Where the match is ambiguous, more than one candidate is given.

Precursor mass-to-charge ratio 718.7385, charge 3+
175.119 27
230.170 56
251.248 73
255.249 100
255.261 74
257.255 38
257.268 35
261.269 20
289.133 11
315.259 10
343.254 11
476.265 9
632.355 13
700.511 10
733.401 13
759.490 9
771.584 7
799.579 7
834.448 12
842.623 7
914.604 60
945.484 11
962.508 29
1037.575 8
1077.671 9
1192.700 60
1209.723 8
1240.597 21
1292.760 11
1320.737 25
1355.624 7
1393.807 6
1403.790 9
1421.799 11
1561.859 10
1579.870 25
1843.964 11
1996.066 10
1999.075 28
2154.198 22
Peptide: (tmt)-IK(tmt)VDYDQTTGVAVMR (99%)
Modifications: a TMT 6/10/11-plex tag on the N-terminus and a TMT 6/10/11-plex tag on K2
Chemical formula: C89[13C]8H162N22[15N]2O28S
Mass error: +0.8 ppm
Source protein: Enoyl-CoA delta isomerase 1, mitochondrial (A0A3Q2DX51)
Location: 41-55
Species: Cyprinodon variegatus
Peaks accounted for:
y1	175.12
tag ion	230.17
y2-NH3	289.13
a1	315.26
b1	343.25
y4	476.27
y6	632.36
b2	700.51
y7	733.40
a3	771.58
b3	799.58
y8	834.45
b4	914.60
y9-NH3	945.48
y9	962.51
b5	1077.67
b6	1192.70
y11	1240.60
y12	1355.62
a8	1393.81
b8-H2O	1403.79
b8	1421.80
b10-H2O	1561.86
b10	1579.87
precursor	2154.20

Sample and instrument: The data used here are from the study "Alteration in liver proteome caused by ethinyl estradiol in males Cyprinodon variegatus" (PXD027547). Material from Cyprinodon variegatus was analysed. Recorded for this sample: run type: fraction series; material: liver; sex: male; TMT mix: 5 ethinyl estradiol 100 ng/L pools and 5 solvent control (DMSO) pools; time: 7 days exposure. Cleaved with trypsin. These spectra were measured on LTQ Orbitrap Elite.